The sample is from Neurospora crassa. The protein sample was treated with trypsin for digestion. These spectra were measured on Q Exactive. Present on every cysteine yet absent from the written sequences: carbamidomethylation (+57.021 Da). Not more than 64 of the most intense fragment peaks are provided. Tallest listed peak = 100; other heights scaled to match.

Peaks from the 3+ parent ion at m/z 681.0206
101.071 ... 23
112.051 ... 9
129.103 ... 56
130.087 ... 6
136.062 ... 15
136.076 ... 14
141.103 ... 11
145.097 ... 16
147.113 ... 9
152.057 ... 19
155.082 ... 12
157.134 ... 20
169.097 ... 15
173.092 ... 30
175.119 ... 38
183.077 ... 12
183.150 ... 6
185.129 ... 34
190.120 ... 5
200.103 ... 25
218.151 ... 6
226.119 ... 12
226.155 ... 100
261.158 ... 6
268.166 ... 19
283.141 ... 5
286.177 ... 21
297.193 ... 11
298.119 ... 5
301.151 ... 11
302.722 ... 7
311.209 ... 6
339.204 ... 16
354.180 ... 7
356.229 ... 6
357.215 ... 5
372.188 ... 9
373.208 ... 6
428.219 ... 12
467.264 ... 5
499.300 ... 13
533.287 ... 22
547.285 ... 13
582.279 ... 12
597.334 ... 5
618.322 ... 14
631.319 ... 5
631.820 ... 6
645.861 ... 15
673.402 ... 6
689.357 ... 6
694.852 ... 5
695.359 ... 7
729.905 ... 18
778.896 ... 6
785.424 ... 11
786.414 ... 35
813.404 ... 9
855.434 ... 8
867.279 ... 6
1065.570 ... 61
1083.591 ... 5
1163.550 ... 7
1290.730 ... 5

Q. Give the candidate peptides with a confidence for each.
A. IATAQPAPKPIS[Phospho]PAASVADR (prob. 99%)

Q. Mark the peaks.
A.
226.155,int PK
1065.570,y11-H3PO4
175.119,y1
786.414,y8
185.129,b2
173.092,int AT
200.103,int AQ
101.071,immonium Q
533.287,y11-H3PO4^2
286.177,b3
157.134,a2
268.166,b3-H2O
729.905,y15-H3PO4^2
145.097,int AT-CO
339.204,b4-H2O
169.097,int PA
645.861,y13-H3PO4^2
618.322,y6
547.285,y5
428.219,y9-H3PO4^2
226.119,int QP
155.082,int AT-H2O
582.279,y11^2
297.193,int APK
141.103,int PA-CO
301.151,y6-NH3^2
372.188,int ATAQ
855.434,y9-H3PO4
1163.550,y11
695.359,y13^2 isotope
689.357,y7
778.896,y15^2
357.215,b4
597.334,y12-H3PO4^2
1290.730,y13-H3PO4
694.852,y13^2
467.264,b5-H2O